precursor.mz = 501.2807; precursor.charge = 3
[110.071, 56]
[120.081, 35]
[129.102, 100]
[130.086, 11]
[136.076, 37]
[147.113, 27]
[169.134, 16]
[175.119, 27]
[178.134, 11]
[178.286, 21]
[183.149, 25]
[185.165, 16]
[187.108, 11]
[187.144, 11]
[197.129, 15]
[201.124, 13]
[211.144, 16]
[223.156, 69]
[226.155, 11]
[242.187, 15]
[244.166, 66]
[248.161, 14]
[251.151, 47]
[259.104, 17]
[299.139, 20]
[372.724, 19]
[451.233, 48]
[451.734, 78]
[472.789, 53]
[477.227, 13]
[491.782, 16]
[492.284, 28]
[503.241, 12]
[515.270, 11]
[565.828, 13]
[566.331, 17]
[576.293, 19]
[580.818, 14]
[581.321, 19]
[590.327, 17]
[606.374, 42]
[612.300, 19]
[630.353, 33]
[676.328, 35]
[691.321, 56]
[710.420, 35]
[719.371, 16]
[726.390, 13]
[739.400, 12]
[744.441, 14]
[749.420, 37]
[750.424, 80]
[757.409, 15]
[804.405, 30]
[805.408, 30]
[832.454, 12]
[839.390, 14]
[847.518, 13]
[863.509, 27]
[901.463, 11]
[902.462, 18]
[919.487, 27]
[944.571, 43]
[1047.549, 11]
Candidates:
1. SGNLWPGLAPPHKK 0.90
Mass error: +0.1 ppm
Explained intensity: 23%
Cleavages seen: 6 of 13
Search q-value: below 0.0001
Taxon: Homo sapiens
Observed mass: 1500.820 Da
Order taken from the database: S1-N3, G7-A9, P10-K13
Fragment assignments:
mz,ion
110.071,immonium H
129.102,y1-H2O
130.086,y1-NH3
147.113,y1
259.104,b3
472.789,y9²⁺
565.828,y10²⁺
566.331,y10²⁺ isotope
606.374,y5
847.518,y8
944.571,y9

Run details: The sample was obtained from Homo sapiens. Protease used: trypsin. Acquisition details: instrument Orbitrap Fusion Lumos, fragmentation HCD.